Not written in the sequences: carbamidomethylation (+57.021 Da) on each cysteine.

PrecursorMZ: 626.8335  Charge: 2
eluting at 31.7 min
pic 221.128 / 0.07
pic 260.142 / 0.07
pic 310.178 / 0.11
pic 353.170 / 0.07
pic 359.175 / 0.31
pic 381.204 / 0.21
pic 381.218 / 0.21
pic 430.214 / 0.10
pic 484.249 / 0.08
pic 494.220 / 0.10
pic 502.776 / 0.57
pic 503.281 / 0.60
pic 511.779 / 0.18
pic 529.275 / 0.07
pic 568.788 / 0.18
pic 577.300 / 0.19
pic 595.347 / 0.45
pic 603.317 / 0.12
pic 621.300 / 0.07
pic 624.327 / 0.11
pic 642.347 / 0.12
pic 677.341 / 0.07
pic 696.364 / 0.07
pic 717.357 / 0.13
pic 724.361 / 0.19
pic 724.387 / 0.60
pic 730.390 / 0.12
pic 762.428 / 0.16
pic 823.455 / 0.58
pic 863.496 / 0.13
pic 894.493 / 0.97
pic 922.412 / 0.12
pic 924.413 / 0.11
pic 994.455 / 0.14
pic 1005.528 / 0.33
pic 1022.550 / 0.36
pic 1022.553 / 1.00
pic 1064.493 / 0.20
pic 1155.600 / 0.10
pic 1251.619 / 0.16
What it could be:
1) VMQAVETLAYK 99%
PTMs: none | Theoretical neutral mass: 1251.6533 Da | Bond coverage: 8 of 10 | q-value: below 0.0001 | From protein: SalR-family ligand-binding transcriptional regulator (CCNA_01829, A0A0H3C973) | Organism: Caulobacter vibrioides | Stretches of unproven order: T7-L8, Y10-K11
Interpreted peaks:
310.18,y2
359.18,b3
381.22,y3
430.21,b4
502.78,y9-H2O²⁺
503.28,y9-H2O²⁺ isotope
511.78,y9²⁺
529.28,b5
568.79,y10-NH3²⁺
577.30,y10²⁺
595.35,y5
724.39,y6
823.46,y7
894.49,y8
1005.53,y9-NH3
1022.55,y9

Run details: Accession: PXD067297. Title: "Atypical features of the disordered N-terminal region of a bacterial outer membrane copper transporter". This one is from Caulobacter vibrioides NA1000. Sample conditions: strain: NA1000; medium: PYE. Proteins were digested with trypsin. Instrument of acquisition: timsTOF Pro.